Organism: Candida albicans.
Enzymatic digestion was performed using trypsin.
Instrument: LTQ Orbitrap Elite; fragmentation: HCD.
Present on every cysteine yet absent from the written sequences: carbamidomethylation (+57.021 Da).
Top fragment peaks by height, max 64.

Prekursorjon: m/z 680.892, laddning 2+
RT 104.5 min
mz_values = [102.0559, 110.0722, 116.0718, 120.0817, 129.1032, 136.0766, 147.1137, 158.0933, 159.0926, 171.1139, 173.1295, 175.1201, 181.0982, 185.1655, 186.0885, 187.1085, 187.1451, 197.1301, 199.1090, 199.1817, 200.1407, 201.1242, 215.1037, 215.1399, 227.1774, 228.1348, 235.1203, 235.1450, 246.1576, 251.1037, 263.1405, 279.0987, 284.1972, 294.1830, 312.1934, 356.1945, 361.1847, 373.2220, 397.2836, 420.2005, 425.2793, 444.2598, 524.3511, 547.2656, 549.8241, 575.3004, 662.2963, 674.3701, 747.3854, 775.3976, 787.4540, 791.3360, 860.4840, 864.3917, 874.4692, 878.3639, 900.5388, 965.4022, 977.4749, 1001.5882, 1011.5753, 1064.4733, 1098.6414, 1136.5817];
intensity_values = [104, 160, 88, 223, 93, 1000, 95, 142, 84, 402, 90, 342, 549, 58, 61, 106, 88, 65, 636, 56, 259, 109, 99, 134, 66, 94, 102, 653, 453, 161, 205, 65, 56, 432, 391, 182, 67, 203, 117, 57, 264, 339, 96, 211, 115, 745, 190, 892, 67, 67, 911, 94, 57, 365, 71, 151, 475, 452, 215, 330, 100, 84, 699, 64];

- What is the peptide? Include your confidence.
  1. VYPTILVMAPTR: confident

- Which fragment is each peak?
  136.0766 is Y immonium; 158.0933 is y1-NH3; 171.1139 is internal PT-CO; 175.1201 is y1; 181.0982 is internal PT-H2O; 187.1451 is internal TI-CO; 197.1301 is internal TI-H2O; 199.1090 is internal PT; 199.1817 is internal IL-CO; 215.1399 is internal TI; 227.1774 is internal IL; 235.1450 is a2; 263.1405 is b2; 294.1830 is internal PTI-H2O; 312.1934 is internal PTI; 356.1945 is y3-NH3; 373.2220 is y3; 425.2793 is internal PTIL; 444.2598 is y4; 524.3511 is internal PTILV; 549.8241 is y10++; 575.3004 is y5; 674.3701 is y6; 787.4540 is y7; 900.5388 is y8; 1001.5882 is y9; 1098.6414 is y10
Looks chimeric with: NAPHSLEDIVSSEDWDAR/3 at m/z 680.98, with 186.0885 is b2; 246.1576 is y2; 361.1847 is y3; 420.2005 is b4; 547.2656 is y4; 662.2963 is y5; 791.3360 is y6; 864.3917 is b8; 878.3639 is y7; 965.4022 is y8; 977.4749 is b9; 1064.4733 is y9